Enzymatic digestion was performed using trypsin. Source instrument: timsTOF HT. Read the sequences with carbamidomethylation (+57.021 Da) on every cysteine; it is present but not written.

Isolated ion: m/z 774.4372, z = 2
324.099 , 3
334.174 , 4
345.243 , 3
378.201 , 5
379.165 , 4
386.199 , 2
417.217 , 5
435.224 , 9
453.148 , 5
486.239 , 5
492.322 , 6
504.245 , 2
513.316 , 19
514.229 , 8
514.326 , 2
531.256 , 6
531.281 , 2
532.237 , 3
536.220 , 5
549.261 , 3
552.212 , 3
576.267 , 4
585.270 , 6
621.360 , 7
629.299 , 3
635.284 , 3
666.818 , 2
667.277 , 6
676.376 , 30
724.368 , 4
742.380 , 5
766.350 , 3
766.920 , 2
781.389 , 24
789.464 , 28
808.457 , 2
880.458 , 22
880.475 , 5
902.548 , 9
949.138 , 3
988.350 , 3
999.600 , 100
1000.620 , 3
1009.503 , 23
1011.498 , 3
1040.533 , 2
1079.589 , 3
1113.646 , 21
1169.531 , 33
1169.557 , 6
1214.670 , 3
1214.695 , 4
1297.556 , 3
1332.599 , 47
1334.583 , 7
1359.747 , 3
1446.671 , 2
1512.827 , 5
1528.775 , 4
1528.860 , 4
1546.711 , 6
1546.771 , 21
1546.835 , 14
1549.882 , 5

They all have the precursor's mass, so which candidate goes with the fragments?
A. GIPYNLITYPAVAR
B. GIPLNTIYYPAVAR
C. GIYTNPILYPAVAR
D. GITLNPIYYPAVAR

Option C: GIYTNPILYPAVAR. The counts of b and y ions that match are 2 for A, 2 for B, 10 for C and 2 for D.

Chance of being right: 0.99
Ions assigned:
ion	m/z
b3	334.17
internal IYT	378.20
internal YTN	379.17
b4-H2O	417.22
b4	435.22
y5	513.32
b5-H2O	531.26
b5-NH3	532.24
b5	549.26
b6-NH3	629.30
y6	676.38
b7-NH3	742.38
y7	789.46
y8	902.55
y9	999.60
y10	1113.65
y11	1214.70
y12-H2O	1359.75